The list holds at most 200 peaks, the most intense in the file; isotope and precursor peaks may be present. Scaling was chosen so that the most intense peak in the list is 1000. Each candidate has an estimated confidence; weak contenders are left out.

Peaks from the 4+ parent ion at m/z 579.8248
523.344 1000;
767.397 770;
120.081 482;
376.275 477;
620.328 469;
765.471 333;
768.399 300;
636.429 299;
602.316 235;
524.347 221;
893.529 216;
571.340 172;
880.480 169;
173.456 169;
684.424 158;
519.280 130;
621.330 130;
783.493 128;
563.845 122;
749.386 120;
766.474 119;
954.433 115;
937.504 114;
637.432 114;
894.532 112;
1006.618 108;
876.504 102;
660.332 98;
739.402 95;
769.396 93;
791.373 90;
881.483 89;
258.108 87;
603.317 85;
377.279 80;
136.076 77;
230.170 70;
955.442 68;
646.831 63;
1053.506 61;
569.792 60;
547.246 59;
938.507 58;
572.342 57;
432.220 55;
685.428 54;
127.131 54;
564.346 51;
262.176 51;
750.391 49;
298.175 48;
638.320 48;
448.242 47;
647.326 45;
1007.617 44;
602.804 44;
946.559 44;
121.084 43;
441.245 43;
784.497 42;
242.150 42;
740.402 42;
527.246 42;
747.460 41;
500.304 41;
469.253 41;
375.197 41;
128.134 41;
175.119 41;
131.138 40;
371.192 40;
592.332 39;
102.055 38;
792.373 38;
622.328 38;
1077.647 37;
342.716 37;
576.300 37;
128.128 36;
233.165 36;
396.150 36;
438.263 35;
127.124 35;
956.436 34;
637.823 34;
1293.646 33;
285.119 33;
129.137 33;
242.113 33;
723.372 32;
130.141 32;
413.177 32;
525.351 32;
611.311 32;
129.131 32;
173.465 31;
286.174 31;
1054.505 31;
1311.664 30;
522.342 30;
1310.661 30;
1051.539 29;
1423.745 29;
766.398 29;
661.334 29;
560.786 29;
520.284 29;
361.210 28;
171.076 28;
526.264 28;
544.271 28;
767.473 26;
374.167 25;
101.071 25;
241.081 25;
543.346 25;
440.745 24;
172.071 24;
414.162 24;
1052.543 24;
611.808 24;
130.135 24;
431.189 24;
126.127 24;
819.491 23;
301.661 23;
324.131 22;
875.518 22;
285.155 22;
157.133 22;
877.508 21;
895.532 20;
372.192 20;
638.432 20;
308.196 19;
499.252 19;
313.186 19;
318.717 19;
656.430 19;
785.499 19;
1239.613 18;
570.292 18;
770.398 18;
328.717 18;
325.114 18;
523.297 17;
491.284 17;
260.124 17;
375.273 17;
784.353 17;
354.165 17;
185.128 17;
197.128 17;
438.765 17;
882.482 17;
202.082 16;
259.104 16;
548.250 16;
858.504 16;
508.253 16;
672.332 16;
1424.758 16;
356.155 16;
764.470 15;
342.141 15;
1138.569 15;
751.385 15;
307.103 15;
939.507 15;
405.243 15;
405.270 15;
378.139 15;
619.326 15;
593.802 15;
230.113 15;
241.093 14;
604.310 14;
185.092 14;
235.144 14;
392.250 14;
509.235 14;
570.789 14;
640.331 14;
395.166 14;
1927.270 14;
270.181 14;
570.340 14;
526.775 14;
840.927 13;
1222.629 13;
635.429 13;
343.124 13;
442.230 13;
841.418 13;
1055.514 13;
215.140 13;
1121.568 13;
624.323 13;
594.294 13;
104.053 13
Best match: (tmt)-MSATFIGNSTAIQELFK(tmt)
Reliability: 95%
Alternatives: -
Matched intensity: 69%
Backbone bonds with an ion: 16 of 16
Measured neutral mass: 2315.270 Da
Order taken from the database: none
What each peak is:
101.071: immonium Q
102.055: immonium E
104.053: immonium M
120.081: immonium F
121.084: immonium F iso1
126.127: tag reporter
127.124: tag reporter
127.131: tag reporter
128.128: tag reporter
128.134: tag reporter
129.131: tag reporter
129.137: tag reporter
130.135: tag reporter
130.141: tag reporter
131.138: tag reporter
157.133: internal-AI-CO
172.071: internal-GN
185.128: internal-AI
202.082: internal-NS
230.113: internal-QE-CO
230.170: tag ion
241.093: internal-GNS-H2O
242.113: internal-SAT-H2O
242.150: internal-IQ
258.108: internal-QE
259.104: internal-GNS
260.124: internal-SAT
262.176: y2++
285.155: internal-IGN
286.174: internal-TAI
313.186: internal-AIQ
318.717: y3++
361.210: b1
371.192: internal-IQE
372.192: internal-IQE iso1
374.167: internal-NSTA
376.275: y1
377.279: y1 iso1
438.263: y5-H2O++
438.765: y5-H2O++ iso1
442.230: internal-AIQE
448.242: b2
491.284: a3
519.280: b3
520.284: b3 iso1
523.344: y2
524.347: y2 iso1
525.351: y2 iso2
592.332: a4
602.316: b4-H2O
603.317: b4-H2O iso1
620.328: b4
621.330: b4 iso1
622.328: b4 iso2
636.429: y3
637.432: y3 iso1
638.432: y3 iso2
739.402: a5
740.402: a5 iso1
747.460: y4-H2O
749.386: b5-H2O
750.391: b5-H2O iso1
765.471: y4
766.474: y4 iso1
767.397: b5
767.473: y4 iso2
768.399: b5 iso1
769.396: b5 iso2
770.398: b5 iso3
875.518: y5-H2O
876.504: y5-NH3
877.508: y5-NH3 iso1
880.480: b6
881.483: b6 iso1
882.482: b6 iso2
893.529: y5
894.532: y5 iso1
895.532: y5 iso2
937.504: b7
938.507: b7 iso1
939.507: b7 iso2
1006.618: y6
1007.617: y6 iso1
1051.539: b8
1052.543: b8 iso1
1077.647: y7
1138.569: b9
1239.613: b10
1293.646: b11-NH3
1310.661: b11
1311.664: b11 iso1
1423.745: b12
1424.758: b12 iso1

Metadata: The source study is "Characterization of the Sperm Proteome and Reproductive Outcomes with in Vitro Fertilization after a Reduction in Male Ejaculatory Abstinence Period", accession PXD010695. The sample originates from Homo sapiens. Conditions of this sample: material: sperm from semen; clinical group: normal. Protein cleavage by trypsin. MS/MS on Orbitrap Fusion, fragmentation by HCD.